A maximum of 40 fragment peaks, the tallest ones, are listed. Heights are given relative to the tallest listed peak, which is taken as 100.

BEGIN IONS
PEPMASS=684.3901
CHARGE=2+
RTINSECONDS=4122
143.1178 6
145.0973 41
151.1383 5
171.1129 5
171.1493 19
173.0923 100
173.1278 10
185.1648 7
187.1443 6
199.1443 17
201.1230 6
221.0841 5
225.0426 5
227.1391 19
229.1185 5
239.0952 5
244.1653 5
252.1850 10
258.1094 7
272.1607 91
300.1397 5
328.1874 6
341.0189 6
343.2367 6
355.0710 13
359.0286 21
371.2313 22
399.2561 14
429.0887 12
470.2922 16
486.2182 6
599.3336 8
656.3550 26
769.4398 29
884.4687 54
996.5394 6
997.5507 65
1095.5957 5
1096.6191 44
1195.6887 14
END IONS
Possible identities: {"TAVVIDLGEAFTK[Label:2H(4)]": "very high, 99%"}
Molecular formula: C62H98[2H]4N14O20; Calculated mass: 1366.7646 Da; Matched intensity: 82%; Bonds covered: 10 of 12; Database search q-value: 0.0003; Source protein: Actin-related protein 10 (ACTR10, Q9NZ32); Residues: 14-26; Observed mass: 1366.766 Da; Residues whose order the peaks leave open: T1-A2, D6-L7
Ions assigned:
mz,ion
143.12,AV-CO internal
145.10,a2
151.14,y1
171.11,AV internal
171.15,VV-CO internal
173.09,b2
199.14,VV internal
201.12,ID-CO internal
229.12,ID internal
244.17,a3
252.19,y2
258.11,GEA internal
272.16,b3
328.19,VID internal
343.24,a4
371.23,b4
399.26,y3
470.29,y4
656.36,y6
769.44,b8
884.47,y8
997.55,y9
1096.62,y10
1195.69,y11

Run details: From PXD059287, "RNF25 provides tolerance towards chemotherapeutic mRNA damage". Taxonomy: Homo sapiens. Sample conditions: strain: HAP1; material: cells; dose: 5 µM; time: 4 hours; extract: diGly (ubiquitin remnant) peptide enrichment. Cleaved with trypsin. Fragmentation: HCD; instrument: Q Exactive Plus.